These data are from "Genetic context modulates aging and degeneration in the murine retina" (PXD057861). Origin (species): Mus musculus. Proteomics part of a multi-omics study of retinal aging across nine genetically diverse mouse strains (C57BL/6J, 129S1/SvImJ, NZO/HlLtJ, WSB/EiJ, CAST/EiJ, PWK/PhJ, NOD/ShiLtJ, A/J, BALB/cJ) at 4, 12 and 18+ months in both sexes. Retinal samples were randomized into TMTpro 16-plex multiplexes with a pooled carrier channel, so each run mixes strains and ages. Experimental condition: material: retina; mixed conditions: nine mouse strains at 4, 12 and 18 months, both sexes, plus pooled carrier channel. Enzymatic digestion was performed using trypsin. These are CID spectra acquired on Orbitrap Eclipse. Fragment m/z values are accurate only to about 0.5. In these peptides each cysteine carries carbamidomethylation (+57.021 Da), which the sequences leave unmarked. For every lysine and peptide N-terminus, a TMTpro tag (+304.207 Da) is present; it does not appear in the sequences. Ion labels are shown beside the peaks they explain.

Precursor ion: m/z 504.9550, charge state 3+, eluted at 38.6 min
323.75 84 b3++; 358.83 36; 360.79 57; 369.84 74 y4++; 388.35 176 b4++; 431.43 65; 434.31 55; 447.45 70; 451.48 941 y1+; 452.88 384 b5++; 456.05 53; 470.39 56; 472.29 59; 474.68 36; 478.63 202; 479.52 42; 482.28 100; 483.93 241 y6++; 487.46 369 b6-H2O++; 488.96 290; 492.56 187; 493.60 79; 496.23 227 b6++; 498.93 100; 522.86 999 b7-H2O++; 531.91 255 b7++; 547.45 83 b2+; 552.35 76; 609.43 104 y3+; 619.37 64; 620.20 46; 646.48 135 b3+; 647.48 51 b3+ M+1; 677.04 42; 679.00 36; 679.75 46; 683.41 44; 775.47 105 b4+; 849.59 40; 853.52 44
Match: NQVEESAK
Confidence: 0.99
Monoisotopic mass: 1511.8441 Da
Precursor error: -0.6 ppm
Explained intensity: 69%
Bond coverage: 6 of 7
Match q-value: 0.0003